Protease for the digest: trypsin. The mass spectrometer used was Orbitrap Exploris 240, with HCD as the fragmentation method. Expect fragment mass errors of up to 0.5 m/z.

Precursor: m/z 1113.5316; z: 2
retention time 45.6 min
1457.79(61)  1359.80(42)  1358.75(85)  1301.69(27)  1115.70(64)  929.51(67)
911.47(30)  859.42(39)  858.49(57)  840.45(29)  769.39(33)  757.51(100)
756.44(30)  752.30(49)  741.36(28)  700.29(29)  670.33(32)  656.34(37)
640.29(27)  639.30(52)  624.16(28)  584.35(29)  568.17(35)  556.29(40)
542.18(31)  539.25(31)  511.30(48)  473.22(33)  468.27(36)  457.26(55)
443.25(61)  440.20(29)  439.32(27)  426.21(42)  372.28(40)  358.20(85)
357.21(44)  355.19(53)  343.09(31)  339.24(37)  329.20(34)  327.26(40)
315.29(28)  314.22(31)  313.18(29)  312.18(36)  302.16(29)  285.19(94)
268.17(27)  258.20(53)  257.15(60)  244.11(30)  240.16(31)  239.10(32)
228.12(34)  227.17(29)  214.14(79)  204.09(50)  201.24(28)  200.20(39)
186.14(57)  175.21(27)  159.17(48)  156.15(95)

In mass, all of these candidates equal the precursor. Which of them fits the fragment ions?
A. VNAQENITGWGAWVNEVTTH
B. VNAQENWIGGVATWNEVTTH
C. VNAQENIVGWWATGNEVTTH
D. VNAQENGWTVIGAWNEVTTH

Result: C, VNAQENIVGWWATGNEVTTH.

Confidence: 0.99
Ion assignments:
  156.15 y1
  257.15 y2
  358.20 y3
  457.26 y4
  700.29 y6
  757.51 y7
  858.49 y8
  929.51 y9
  1115.70 y10
  1301.69 y11
  1358.75 y12
  1457.79 y13
  214.14 b2
  285.19 b3
  656.34 b6
  769.39 b7
  439.32 y4-18
  911.47 y9-18
  268.17 b3-17
  639.30 b6-17
  186.14 a2
  741.36 a7
  840.45 y8-18 or a8
  159.17 W immonium
  640.29 b6-17 iso1
  859.42 y8 iso1
  1359.80 y12 iso1